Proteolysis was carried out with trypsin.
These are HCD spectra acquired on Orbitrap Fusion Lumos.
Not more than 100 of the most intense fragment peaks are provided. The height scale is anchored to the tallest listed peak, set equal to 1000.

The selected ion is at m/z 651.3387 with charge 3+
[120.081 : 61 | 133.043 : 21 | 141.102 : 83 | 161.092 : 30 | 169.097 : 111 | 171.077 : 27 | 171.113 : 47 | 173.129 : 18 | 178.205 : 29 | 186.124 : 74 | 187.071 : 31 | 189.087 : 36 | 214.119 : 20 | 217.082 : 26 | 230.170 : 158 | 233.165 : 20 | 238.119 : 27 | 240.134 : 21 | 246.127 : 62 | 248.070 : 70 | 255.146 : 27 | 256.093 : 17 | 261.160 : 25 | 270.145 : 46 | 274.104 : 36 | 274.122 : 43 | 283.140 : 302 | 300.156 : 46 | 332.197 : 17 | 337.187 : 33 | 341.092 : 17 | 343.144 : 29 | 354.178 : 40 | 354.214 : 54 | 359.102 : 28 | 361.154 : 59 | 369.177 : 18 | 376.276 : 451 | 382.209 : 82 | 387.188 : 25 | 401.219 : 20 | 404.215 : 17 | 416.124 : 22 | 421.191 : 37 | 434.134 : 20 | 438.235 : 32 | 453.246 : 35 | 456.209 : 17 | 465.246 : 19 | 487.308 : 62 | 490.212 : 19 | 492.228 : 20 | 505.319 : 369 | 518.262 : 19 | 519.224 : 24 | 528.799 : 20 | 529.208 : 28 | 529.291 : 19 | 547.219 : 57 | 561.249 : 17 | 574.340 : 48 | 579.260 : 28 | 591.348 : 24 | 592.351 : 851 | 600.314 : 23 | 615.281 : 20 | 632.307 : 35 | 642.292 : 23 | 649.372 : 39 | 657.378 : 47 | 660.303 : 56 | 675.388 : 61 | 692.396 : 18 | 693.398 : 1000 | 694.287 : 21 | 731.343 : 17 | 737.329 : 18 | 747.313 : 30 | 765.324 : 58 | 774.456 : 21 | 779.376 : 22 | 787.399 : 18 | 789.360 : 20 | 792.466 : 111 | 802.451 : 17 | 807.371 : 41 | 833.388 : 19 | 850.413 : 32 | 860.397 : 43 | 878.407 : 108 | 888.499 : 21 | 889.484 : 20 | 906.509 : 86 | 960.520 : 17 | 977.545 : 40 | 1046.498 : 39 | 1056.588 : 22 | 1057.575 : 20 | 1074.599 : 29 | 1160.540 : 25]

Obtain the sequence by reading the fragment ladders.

The precursor at m/z 651.3387, charge 3+, has a neutral mass of 1950.994 Da.

y ions in order from the C-terminus, measured from water plus a proton (19.018):
y1 376.276: +357.258 = K(+229.16)
y2 505.319: +129.043 = E
y3 592.351: +87.032 = S
y4 693.398: +101.047 = T
y5 792.466: +99.068 = V
y6 906.509: +114.043 = N
y7 977.545: +71.036 = A
y8 1074.599: +97.054 = P
How far from the last y ion to MH+? 877.40 = an unassigned stretch

Stepping through the b ions from the N-terminus, beginning from a proton (1.007):
b2 171.113: +170.106 = a gap that may be A + V, or G + L/I (this step gives no order)
b3 300.156: +129.043 = E
b4 387.188: +87.032 = S
b5 547.219: +160.031 = C(+57.02)
b6 660.303: +113.084 = L/I
b7 807.371: +147.068 = F
b8 878.407: +71.036 = A
b10 1046.498: +168.091 = a gap that may be A + P (this step gives no order)
b11 1160.540: +114.042 = N

These singly charged ions give only part of the sequence: [170.106 Da]ESC[Carbamidomethyl]LFAPANVTSEK[TMT6plex]. L = Leu or Ile.

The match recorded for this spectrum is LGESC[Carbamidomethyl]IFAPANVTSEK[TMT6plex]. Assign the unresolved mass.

LG weighs 170.106, for the gap of 170.106.
Calculated mass 1950.992 Da; observed 1950.994 Da.

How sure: 99%
Peak assignments:
mz,ion
693.398,y4
592.351,y3
376.276,y1
505.319,y2
283.140,internal PAN
230.170,whole tag
792.466,y5
169.097,internal AP
878.407,b8
906.509,y6
141.102,internal AP-CO
382.209,internal PANV
186.124,internal NV-CO
248.070,internal SC[Carbamidomethyl]
246.127,internal C[Carbamidomethyl]I-CO
487.308,y2-H2O
675.388,y4-H2O
120.081,F immonium
361.154,internal SC[Carbamidomethyl]I
547.219,b5
660.303,b6
574.340,y3-H2O
171.113,b2
300.156,b3
860.397,b8-H2O
274.122,internal C[Carbamidomethyl]I
807.371,b7
977.545,y7
354.178,internal APAN
1046.498,b10
421.191,internal C[Carbamidomethyl]IF
274.104,internal GES
189.087,internal TS
632.307,a6
850.413,a8
187.071,internal GE
161.092,internal TS-CO
1074.599,y8
343.144,internal SC[Carbamidomethyl]I-H2O
529.208,b5-H2O
171.077,internal TS-H2O
217.082,internal ES
1160.540,b11
261.160,internal IF
387.188,b4
519.224,a5
642.292,b6-H2O
779.376,a7
1056.588,y8-H2O
774.456,y5-H2O
240.134,internal APA
133.043,C(cam) immonium
888.499,y6-H2O
214.119,internal NV
1057.575,y8-NH3
434.134,internal GESC[Carbamidomethyl]
889.484,y6-NH3
492.228,internal C[Carbamidomethyl]IFA
528.799,y8-H2O(2+)
233.165,internal IF-CO
789.360,b7-H2O
529.291,y8-NH3(2+)
369.177,b4-H2O
256.093,internal GES-H2O
960.520,y7-NH3
332.197,internal IFA